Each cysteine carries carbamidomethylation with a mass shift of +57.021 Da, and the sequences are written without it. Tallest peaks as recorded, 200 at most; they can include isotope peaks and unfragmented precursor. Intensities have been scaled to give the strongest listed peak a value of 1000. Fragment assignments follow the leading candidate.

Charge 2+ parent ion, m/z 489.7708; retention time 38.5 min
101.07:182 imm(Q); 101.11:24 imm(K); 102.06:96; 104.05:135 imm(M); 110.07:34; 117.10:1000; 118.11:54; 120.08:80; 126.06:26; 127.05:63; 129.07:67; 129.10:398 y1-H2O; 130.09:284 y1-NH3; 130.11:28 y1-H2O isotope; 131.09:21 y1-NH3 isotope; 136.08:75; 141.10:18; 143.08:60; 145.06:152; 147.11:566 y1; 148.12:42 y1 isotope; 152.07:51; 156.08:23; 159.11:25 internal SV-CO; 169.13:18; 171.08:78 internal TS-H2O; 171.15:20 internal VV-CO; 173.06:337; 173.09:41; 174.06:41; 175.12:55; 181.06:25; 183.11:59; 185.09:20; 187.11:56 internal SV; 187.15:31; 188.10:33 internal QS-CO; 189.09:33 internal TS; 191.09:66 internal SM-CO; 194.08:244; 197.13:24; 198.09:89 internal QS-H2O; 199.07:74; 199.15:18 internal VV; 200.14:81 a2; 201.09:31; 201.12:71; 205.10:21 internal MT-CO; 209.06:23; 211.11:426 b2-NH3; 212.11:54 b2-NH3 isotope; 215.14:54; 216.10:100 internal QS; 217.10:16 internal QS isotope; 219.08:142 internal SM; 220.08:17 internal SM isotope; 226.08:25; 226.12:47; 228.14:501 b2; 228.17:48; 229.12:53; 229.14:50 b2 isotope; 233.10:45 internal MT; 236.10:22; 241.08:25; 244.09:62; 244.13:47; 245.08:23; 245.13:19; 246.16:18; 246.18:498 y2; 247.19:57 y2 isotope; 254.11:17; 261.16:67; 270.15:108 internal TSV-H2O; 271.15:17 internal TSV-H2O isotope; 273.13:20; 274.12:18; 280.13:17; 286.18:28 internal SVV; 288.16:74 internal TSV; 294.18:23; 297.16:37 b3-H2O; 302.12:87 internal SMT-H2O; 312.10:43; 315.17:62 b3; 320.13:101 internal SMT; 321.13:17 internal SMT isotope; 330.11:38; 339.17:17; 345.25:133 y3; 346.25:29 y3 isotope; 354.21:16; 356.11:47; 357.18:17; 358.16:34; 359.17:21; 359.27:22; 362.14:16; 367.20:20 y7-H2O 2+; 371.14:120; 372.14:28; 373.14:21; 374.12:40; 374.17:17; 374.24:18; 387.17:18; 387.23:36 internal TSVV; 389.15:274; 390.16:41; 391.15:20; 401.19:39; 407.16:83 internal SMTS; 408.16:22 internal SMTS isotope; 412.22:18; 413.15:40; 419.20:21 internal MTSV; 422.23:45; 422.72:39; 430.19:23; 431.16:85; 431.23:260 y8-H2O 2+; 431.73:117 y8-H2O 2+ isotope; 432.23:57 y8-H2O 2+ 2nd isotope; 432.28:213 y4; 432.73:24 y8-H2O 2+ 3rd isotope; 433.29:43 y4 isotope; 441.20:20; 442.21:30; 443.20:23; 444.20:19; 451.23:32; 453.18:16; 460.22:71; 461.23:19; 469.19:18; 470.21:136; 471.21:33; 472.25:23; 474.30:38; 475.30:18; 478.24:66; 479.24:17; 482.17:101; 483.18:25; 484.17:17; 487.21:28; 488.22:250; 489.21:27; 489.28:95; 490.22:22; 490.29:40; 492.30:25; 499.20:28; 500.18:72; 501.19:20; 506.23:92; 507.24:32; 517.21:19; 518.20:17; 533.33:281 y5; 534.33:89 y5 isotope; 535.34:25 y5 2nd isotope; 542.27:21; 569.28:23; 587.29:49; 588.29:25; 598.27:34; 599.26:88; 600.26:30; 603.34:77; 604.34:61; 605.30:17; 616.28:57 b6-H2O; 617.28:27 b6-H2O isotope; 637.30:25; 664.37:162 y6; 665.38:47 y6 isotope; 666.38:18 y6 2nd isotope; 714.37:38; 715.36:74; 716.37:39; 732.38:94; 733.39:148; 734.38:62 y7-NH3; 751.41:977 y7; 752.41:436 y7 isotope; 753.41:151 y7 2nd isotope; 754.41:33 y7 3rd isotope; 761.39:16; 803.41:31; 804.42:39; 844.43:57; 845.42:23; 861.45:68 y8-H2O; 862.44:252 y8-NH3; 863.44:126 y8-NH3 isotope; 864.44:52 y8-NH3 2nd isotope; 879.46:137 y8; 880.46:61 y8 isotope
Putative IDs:
#1 VQSMTSVVK (99%)
Monoisotopic mass: 977.5216 Da
Error: +5.6 ppm
Protein match: Cytochrome b-c1 complex subunit 7, mitochondrial (QCR7, Q5ABS1)
Position in protein: 2-10
Likely co-fragmented peptide: DGAEEDLVK/2 at m/z 488.24, with 173.06 is b2; 244.09 is b3; 359.27 is y3; 373.14 is b4; 603.34 is y5; 732.38 is y6

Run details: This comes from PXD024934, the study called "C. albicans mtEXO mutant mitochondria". The biological source of the sample is Candida albicans. Experimental condition: material: isolated mitochondria; extract: FASP trypsin digest. The protease used was trypsin. Data were collected with HCD fragmentation on LTQ Orbitrap Elite.